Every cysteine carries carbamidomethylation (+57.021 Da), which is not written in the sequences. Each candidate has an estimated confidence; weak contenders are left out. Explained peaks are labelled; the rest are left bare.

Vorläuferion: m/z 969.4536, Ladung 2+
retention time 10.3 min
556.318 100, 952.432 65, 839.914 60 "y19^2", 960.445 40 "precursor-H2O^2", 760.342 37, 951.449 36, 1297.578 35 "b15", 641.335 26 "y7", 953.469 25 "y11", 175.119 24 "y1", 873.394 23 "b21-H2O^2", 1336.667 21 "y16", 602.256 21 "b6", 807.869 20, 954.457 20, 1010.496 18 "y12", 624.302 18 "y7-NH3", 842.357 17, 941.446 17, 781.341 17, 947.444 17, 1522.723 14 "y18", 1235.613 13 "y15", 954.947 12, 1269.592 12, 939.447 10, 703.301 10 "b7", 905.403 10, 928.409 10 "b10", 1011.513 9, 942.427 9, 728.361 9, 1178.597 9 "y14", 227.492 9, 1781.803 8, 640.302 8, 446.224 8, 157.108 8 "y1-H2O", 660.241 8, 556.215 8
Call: SGDRGETGPAGPSGAPGPAGSR, 90%
Modified residues: none | Formula: C77H124N28O31 | Intensity explained: 44% | Bond coverage: 9 of 21 | Organism: Bos taurus | Precursor neutral mass: 1936.893 Da | Stretches of unproven order: S1-D3, G5-E6, P9-A10, P12-A15, P16-S21

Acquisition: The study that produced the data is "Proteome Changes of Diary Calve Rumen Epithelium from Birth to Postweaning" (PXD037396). The sample is from Bos taurus. Sample details: strain: Holstein; material: rumen epithelium. The protease used was trypsin. Measured on Q Exactive HF (HCD).